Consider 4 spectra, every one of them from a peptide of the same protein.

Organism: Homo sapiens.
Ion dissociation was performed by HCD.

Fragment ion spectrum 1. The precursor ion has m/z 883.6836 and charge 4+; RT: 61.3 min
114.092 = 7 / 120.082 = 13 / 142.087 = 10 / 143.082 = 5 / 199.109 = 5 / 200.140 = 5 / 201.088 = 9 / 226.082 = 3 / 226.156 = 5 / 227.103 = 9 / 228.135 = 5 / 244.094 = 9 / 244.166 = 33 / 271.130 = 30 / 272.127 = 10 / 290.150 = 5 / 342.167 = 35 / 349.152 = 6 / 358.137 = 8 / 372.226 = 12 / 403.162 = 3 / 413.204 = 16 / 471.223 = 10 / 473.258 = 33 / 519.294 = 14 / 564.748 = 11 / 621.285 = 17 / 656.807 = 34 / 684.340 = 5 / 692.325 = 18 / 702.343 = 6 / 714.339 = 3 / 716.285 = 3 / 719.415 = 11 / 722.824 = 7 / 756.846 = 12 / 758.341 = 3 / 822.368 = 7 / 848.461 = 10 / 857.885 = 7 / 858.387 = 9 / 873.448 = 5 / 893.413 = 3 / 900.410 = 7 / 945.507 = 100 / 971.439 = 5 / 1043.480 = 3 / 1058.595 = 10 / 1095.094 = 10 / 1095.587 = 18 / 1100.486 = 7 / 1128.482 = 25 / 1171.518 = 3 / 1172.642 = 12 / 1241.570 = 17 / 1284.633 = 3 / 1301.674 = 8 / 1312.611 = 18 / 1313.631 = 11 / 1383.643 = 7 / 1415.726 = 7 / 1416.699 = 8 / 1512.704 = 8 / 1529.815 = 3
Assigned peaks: a1 114.09 | imm. F 120.08 | b1 142.09 | internal AA 143.08 | internal PE-CO 199.11 | internal LN-CO 200.14 | internal EA 201.09 | internal NE-H2O 226.08 | y2-H2O 226.16 | internal PE 227.10 | internal LN 228.14 | internal NE 244.09 | y2 244.17 | b2 271.13 | internal EAA 272.13 | internal AAF 290.15 | b3 342.17 | internal NEN 358.14 | y4 372.23 | b4 413.20 | internal LNEN 471.22 | y9²⁺ 473.26 | y5 519.29 | b10²⁺ 564.75 | b11²⁺ 621.29 | b12²⁺ 656.81 | b13²⁺ 692.33 | y7 719.42 | b14²⁺ 756.85 | b15²⁺ 822.37 | y8 848.46 | b16²⁺ 857.89 | b16²⁺ isotope 858.39 | b17²⁺ 893.41 | y9 945.51 | y10 1058.60 | a10 1100.49 | b10 1128.48 | y11 1172.64 | b11 1241.57 | y12 1301.67 | b12 1312.61 | b13 1383.64 | y13 1415.73
Best match: [Acetyl]-VEAAGEDERELAAEMAAAFLNENLPESIFGAPK - 0.99

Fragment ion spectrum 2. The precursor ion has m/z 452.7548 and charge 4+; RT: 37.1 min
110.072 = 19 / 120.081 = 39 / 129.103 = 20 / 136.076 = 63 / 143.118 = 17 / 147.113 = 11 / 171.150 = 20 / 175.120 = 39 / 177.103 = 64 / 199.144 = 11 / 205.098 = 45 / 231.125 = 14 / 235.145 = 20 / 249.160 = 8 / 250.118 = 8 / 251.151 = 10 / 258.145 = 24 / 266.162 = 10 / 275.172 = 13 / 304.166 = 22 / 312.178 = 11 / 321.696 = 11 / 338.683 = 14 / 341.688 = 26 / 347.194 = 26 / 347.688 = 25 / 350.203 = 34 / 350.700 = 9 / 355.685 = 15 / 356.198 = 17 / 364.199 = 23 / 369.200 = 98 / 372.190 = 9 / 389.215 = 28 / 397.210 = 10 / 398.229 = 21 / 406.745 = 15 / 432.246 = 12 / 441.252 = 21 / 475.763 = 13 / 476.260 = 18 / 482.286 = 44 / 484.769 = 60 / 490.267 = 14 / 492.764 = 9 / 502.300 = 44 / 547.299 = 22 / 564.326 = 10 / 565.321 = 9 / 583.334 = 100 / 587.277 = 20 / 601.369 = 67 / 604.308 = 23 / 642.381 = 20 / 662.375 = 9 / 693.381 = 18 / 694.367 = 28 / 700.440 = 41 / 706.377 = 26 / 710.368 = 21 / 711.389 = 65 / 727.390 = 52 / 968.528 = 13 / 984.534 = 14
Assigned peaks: imm. H 110.07 | imm. Y 136.08 | y1 175.12 | internal HI 251.15 | internal ISG 258.15 | b2 266.16 | y2 312.18 | y6-H2O²⁺ 347.19 | y6-NH3²⁺ 347.69 | b6-NH3²⁺ 355.69 | y6²⁺ 356.20 | b6²⁺ 364.20 | y3 369.20 | y8-H2O²⁺ 432.25 | y8²⁺ 441.25 | y9-H2O²⁺ 475.76 | y9-NH3²⁺ 476.26 | y4 482.29 | y9²⁺ 484.77 | b9²⁺ 492.76 | b5-NH3 547.30 | b5 564.33 | y5-H2O 565.32 | y5 583.33 | y6-H2O 693.38 | y6-NH3 694.37 | y13-H2O²⁺ 706.38 | b6-NH3 710.37 | y6 711.39 | b6 727.39 | y9 968.53 | b9 984.53
Best match: KHIANYISGIQTIGHR - 0.99

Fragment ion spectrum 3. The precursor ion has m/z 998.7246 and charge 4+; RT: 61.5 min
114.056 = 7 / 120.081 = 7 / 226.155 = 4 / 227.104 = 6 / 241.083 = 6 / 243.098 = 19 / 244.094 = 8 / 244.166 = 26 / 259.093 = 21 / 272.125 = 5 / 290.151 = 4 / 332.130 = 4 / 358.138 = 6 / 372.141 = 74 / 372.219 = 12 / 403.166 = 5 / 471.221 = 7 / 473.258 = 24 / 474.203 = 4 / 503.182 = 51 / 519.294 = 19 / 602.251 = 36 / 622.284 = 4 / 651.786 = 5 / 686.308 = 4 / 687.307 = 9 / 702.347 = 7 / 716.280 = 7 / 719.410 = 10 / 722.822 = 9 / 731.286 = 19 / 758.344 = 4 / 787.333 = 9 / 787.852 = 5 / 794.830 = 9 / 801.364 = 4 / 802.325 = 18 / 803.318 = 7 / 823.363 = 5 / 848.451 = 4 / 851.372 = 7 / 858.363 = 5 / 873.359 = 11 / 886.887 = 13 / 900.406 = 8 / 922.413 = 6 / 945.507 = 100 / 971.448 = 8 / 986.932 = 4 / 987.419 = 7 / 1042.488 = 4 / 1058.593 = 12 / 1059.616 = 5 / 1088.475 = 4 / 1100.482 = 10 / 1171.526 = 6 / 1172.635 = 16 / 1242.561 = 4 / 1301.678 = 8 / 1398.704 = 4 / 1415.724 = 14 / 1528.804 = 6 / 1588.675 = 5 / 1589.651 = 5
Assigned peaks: b1 114.06 | imm. F 120.08 | y2-H2O 226.16 | internal PE 227.10 | internal EE-H2O 241.08 | b2 243.10 | internal NE 244.09 | y2 244.17 | internal EE 259.09 | internal EAA 272.13 | internal AAF 290.15 | internal AEM 332.13 | internal NEN 358.14 | b3 372.14 | internal AAEM 403.17 | internal LNEN 471.22 | y9²⁺ 473.26 | b4 503.18 | y5 519.29 | b5 602.25 | y7 719.41 | b6 731.29 | b14²⁺ 794.83 | b7 802.33 | y8 848.45 | b15²⁺ 851.37 | b8 873.36 | b16²⁺ 886.89 | b17²⁺ 922.41 | y9 945.51 | b18²⁺ 986.93 | y10 1058.59 | y11 1172.64 | y12 1301.68 | y13-NH3 1398.70 | y13 1415.72 | y14 1528.80
Best match: [Acetyl]-AEEMVEAAGEDERELAAEMAAAFLNENLPESIFGAPK - 0.99

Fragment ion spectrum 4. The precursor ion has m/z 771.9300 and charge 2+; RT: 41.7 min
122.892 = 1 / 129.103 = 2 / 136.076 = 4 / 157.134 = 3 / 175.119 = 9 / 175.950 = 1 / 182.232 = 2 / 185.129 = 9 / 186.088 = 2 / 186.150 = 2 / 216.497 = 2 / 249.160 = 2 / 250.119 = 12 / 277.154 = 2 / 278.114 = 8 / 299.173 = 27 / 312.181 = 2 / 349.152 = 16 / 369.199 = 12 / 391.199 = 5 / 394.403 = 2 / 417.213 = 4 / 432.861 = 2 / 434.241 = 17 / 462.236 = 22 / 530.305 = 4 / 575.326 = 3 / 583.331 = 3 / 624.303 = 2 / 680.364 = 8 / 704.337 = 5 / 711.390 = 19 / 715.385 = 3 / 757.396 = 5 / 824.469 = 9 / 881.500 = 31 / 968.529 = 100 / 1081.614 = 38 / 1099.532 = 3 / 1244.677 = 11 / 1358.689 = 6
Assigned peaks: imm. Y 136.08 | a2 157.13 | y1 175.12 | b2 185.13 | internal AN 186.09 | internal YI-CO 249.16 | internal NY-CO 250.12 | internal YI 277.15 | internal NY 278.11 | b3 299.17 | y2 312.18 | internal ANY 349.15 | y3 369.20 | internal NYI 391.20 | a4 434.24 | b4 462.24 | b5 575.33 | y5 583.33 | y6 711.39 | y13²⁺ 715.39 | y7 824.47 | y8 881.50 | y9 968.53 | y10 1081.61 | y11 1244.68
Best match: IANYISGIQTIGHR - 0.90

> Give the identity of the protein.
Splicing factor 3B subunit 3 (SF3B3, Q15393).

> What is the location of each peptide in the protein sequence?
AEEMVEAAGEDERELAAEMAAAFLNENLPESIFGAPK (820-856), VEAAGEDERELAAEMAAAFLNENLPESIFGAPK (824-856), KHIANYISGIQTIGHR (984-999), IANYISGIQTIGHR (986-999).

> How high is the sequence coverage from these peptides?
Coverage 4% (53/1217 residues).